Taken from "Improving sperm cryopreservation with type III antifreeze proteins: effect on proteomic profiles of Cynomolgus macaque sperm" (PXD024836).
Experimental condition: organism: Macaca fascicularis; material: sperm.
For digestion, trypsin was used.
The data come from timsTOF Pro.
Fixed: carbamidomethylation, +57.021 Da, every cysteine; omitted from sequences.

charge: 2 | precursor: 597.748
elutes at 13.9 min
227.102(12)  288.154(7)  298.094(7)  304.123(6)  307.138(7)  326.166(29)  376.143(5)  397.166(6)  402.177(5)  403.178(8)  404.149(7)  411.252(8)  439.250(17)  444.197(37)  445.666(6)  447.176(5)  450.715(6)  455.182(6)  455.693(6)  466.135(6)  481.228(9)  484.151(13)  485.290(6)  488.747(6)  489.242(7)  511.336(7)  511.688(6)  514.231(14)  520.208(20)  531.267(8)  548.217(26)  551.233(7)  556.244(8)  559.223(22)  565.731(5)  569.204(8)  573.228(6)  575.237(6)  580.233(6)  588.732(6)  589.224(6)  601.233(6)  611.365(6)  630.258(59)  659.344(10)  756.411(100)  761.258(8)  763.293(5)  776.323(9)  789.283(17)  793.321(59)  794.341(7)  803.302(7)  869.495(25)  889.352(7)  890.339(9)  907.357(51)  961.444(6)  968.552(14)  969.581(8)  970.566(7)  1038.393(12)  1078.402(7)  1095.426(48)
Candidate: VGMNYADHCK
Estimated confidence: confident
Other contenders: nothing close
PTMs: only the fixed ones
Calculated mass: 1193.4958 Da
Neutral mass: 1193.481 Da
Specificity: one end was not made by the enzyme
Marked peaks: 793.32 [y6], 630.26 [y5], 907.36 [y7], 1095.43 [y9], 444.20 [y3], 548.22 [y9^2], 559.22 [y4], 1038.39 [y8], 890.34 [y7-NH3], 889.35 [y7-H2O], 1078.40 [y9-NH3], 298.09 [int(HC)], 307.14 [y2], 397.17 [y6^2], 589.22 [parent-NH3^2], 588.73 [parent-H2O^2], 445.67 [y7-NH3^2], 402.18 [b4]